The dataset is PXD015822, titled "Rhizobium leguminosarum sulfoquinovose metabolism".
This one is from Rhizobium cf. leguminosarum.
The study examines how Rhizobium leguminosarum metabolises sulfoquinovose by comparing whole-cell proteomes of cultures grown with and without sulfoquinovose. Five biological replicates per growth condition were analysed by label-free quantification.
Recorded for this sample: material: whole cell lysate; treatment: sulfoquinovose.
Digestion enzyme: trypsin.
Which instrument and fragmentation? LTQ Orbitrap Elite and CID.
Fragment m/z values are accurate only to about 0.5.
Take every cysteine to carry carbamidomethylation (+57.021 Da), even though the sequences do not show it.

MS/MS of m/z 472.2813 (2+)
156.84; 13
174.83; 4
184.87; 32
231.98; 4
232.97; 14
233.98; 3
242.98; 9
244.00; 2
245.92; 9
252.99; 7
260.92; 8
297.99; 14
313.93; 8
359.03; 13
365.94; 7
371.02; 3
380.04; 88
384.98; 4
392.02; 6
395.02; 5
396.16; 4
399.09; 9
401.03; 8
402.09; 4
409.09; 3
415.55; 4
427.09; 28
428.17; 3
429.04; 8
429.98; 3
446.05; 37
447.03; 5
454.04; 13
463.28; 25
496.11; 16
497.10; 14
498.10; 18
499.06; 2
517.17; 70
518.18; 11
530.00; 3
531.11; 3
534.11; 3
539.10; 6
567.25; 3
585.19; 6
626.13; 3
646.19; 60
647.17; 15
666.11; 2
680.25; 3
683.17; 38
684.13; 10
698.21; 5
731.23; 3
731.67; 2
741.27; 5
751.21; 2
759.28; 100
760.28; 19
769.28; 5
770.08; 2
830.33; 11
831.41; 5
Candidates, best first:
1) LALEASLAR, probability 0.99
Modified residues: none
Calculated monoisotopic mass: 942.5498 Da
Error: -1.9 ppm
Matched intensity: 73%
Observed mass: 942.548 Da
Labelled peaks:
  174.83 y1
  245.92 y2
  359.03 y3
  446.05 y4
  517.17 y5
  646.19 y6
  759.28 y7
  380.04 y7^2
  830.33 y8
  415.55 y8^2
  184.87 b2
  297.99 b3
  427.09 b4
  498.10 b5
  585.19 b6
  698.21 b7
  769.28 b8
  429.04 y4-NH3
  409.09 b4-H2O
  680.25 b7-H2O
  751.21 b8-H2O
  399.09 a4
  156.84 y1-H2O or a2
  463.28 precursor-H2O^2
  447.03 y4 13C
  518.18 y5 13C
  647.17 y6 13C
  760.28 y7 13C
  770.08 b8 13C
  831.41 y8 13C